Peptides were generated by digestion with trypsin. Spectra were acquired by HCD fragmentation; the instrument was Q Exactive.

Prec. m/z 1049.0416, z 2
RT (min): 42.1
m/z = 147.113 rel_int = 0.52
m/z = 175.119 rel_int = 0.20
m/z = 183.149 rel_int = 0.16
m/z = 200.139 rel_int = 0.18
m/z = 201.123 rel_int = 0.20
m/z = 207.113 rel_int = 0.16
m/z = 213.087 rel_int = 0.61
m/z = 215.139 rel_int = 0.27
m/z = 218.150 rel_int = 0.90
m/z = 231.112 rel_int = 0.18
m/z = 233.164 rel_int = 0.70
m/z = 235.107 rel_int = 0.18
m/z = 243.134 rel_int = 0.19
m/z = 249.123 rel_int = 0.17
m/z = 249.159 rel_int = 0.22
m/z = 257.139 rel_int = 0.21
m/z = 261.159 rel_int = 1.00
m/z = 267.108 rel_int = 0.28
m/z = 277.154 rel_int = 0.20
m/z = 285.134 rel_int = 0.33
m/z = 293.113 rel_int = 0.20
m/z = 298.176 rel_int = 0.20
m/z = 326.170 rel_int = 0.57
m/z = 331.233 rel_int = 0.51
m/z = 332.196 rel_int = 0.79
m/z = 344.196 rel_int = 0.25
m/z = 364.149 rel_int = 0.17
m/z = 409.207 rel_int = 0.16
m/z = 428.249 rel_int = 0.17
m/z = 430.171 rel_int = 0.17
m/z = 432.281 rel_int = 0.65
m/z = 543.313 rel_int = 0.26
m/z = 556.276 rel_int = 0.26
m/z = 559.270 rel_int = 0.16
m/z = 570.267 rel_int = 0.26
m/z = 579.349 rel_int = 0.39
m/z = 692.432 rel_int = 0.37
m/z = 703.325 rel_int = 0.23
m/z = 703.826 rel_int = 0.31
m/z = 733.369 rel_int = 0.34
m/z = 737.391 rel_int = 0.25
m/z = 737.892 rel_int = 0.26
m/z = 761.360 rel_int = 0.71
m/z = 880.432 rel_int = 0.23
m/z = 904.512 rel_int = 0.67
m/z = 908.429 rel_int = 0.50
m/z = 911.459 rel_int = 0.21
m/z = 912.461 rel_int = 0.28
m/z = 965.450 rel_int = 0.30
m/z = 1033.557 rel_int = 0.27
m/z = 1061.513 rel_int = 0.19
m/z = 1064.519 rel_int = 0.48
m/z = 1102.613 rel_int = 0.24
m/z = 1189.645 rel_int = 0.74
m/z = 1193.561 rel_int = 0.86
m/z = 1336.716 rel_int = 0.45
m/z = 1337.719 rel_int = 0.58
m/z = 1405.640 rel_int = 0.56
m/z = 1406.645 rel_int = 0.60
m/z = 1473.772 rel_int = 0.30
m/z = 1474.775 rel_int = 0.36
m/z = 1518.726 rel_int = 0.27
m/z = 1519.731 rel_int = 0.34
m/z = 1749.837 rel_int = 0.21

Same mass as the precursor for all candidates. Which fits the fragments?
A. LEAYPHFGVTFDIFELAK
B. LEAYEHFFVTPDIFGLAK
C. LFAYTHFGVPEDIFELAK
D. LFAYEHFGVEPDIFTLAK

It is D, LFAYEHFGVEPDIFTLAK. The b and y ion matches total 4 for A, 4 for B, 7 for C and 22 for D.

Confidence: 99%
Matched peaks: y1 147.113, y2-H2O 200.139, y2-NH3 201.123, AY-CO internal 207.113, PD internal 213.087, TL internal 215.139, y2 218.150, FT-H2O internal 231.112, a2 233.164, AY internal 235.107, FT internal 249.123, HF-CO internal 257.139, b2 261.159, EH internal 267.108, HF internal 285.134, YE internal 293.113, VEP internal 326.170, y3 331.233, b3 332.196, AYE internal 364.149, YEH internal 430.171, y4 432.281, y5 579.349, y6 692.432, b12(2+) 703.325, b12(2+)+i 703.826, a6 733.369, y13(2+) 737.391, y13(2+)+i 737.892, b6 761.360, a7 880.432, y8 904.512, b7 908.429, b8 965.450, y9 1033.557, b9 1064.519, y11 1189.645, b10 1193.561, y12 1336.716, y12+i 1337.719, b12 1405.640, b12+i 1406.645, y13 1473.772, y13+i 1474.775, b13 1518.726, b13+i 1519.731